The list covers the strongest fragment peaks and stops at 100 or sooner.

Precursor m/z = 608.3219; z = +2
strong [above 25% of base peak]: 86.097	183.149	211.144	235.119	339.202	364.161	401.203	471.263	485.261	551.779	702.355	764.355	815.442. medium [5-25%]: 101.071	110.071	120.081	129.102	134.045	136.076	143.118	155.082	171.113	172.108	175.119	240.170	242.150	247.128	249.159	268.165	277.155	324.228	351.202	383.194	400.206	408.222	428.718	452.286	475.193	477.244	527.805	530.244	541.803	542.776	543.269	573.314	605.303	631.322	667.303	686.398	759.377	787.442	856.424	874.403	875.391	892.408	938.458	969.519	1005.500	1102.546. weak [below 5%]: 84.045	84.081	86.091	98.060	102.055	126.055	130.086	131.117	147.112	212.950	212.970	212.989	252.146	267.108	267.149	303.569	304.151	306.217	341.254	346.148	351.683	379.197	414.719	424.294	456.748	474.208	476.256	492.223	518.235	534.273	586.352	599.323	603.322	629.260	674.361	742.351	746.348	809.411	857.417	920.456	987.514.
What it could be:
- IPLQPHEPGLD 99%
Modifications: none
Error: -0.2 ppm
Share of listed intensity explained: 75%
Bonds covered: 10 of 10
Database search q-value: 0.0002
Protein: Solute carrier family 22 member 8 (SLC22A8, F1MII8)
Residues: 531-541
Organism: Bos taurus
Precursor neutral mass: 1214.629 Da
Termini: one end was not made by the enzyme
Order taken from the database: none
Assignments: immonium E-H2O = 84.05 | immonium L/I = 86.10 | immonium Q = 101.07 | immonium E = 102.06 | immonium H = 110.07 | y1 = 134.05 | int(GL-CO) = 143.12 | int(PG) = 155.08 | int(GL) = 171.11 | a2 = 183.15 | b2 = 211.14 | int(PH) = 235.12 | int(LQ) = 242.15 | y2 = 247.13 | int(HE) = 267.11 | int(PGL) = 268.17 | y3 = 304.15 | b3-H2O = 306.22 | b3 = 324.23 | int(PLQ) = 339.20 | int(PHE-H2O) = 346.15 | int(PHE) = 364.16 | y4-H2O = 383.19 | y4 = 401.20 | b7 2+ = 408.22 | a4 = 424.29 | b4 = 452.29 | b8 2+ = 456.75 | b9-H2O 2+ = 476.26 | b9 2+ = 485.26 | int(QPHE) = 492.22 | int(PHEPG) = 518.24 | y5 = 530.24 | b10 2+ = 541.80 | y10-H2O 2+ = 542.78 | y10-NH3 2+ = 543.27 | y10 2+ = 551.78 | int(PLQPH) = 573.31 | int(PHEPGL) = 631.32 | y6 = 667.30 | b6 = 686.40 | int(PLQPHE) = 702.36 | y7-H2O = 746.35 | y7 = 764.36 | a7 = 787.44 | b7 = 815.44 | y8-H2O = 874.40 | y8-NH3 = 875.39 | y8 = 892.41 | b9 = 969.52 | y9 = 1005.50 | y10 = 1102.55

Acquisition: The sample was taken from Bos taurus. Protein cleavage by trypsin. The data come from Q Exactive HF.